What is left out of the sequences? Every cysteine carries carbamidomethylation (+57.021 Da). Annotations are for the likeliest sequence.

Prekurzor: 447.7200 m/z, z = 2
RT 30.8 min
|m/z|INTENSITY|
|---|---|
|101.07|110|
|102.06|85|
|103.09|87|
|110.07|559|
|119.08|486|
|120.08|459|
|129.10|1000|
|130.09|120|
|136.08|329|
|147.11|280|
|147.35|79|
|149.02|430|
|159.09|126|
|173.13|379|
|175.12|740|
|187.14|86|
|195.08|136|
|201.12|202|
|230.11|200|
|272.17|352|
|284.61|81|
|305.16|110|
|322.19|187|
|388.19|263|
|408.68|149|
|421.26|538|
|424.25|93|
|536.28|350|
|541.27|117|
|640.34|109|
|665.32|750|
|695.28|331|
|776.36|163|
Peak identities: 175.12 = y1 +R, 322.19 = y2 +F, 421.26 = y3 +V, 536.28 = y4 +D, 665.32 = y5 +E, 230.11 = b2 +TQ, 305.16 = y2-NH3, 776.36 = y6-NH3, 388.19 = y6-H2O++, 101.07 = immonium Q, 102.06 = immonium E, 120.08 = immonium F
Rank 1: TQEDVFR [0.99]
Theoretical neutral mass: 893.4243 Da
Error: +1.3 ppm
Source protein: Kinesin-like protein KIF12 (KIF12, Q96FN5)
Protein's organism: Homo sapiens
Residues whose order the peaks leave open: T1-Q2

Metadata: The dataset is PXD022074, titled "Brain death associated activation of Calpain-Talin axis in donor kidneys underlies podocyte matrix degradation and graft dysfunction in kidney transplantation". Sample from Homo sapiens. Recorded for this sample: run type: fraction series; material: kidney cortex biopsy, pooled; fraction: gel slice 10. Digestion: trypsin. Instrument: Q Exactive HF.